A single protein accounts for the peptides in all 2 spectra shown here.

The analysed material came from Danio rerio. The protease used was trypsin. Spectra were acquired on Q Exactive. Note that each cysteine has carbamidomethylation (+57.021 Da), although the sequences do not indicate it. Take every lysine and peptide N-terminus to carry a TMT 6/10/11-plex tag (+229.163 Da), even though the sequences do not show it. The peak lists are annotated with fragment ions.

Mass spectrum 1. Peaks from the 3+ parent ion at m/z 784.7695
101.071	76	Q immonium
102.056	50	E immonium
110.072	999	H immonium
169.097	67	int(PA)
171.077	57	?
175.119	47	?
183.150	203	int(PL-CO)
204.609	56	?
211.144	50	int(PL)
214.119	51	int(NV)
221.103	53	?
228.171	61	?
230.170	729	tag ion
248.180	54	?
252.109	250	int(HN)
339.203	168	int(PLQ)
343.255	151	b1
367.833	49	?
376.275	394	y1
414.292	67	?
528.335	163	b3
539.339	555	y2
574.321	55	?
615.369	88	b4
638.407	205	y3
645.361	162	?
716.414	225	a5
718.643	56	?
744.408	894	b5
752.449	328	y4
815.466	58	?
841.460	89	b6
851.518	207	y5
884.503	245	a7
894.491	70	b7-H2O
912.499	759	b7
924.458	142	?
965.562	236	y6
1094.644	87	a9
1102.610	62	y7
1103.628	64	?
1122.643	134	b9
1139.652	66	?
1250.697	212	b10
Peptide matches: {"LGQSEPAPLQHNVNVYK": 0.99}

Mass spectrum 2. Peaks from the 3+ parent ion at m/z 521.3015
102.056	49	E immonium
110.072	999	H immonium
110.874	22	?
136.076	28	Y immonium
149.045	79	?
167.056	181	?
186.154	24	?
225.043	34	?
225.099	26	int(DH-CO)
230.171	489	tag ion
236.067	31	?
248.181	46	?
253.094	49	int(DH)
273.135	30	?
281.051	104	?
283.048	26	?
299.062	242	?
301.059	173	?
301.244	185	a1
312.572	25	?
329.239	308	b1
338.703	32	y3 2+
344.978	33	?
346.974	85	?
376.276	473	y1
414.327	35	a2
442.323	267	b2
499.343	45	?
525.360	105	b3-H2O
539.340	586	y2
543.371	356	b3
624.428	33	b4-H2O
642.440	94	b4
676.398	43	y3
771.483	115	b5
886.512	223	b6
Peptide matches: {"VITVEDHYK": 0.99}

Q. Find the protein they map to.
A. transketolase (tktb, Q6PHI8).

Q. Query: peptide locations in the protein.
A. LGQSEPAPLQHNVNVYK (186-202), VITVEDHYK (559-567).

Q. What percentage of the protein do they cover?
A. A total of 26 of 625 residues (4%).